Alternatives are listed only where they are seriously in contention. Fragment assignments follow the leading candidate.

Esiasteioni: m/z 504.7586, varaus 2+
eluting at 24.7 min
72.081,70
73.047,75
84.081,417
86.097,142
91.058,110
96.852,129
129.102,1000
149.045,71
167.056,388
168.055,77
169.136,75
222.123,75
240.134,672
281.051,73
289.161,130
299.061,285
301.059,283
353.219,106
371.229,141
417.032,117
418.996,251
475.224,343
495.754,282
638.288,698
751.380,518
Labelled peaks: 289.161 y2 | 475.224 y4 | 638.288 y5 | 371.229 b3 | 240.134 b2-H2O | 353.219 b3-H2O | 495.754 prec-H2O++ | 84.081 immonium K-NH3 | 86.097 immonium L/I
Candidates, best first:
1. EKIYGENR, 99%
Calculated monoisotopic mass: 1007.5036 Da; Precursor error: -1.0 ppm; Bonds covered: 3 of 7; Order taken from the database: E1-I3, G5-E6, N7-R8

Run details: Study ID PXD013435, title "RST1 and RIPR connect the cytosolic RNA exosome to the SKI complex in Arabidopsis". Derived from Arabidopsis thaliana. The sample: strain: Col-0; material: flower buds. The sample was digested using trypsin. For these measurements the instrument was Q Exactive.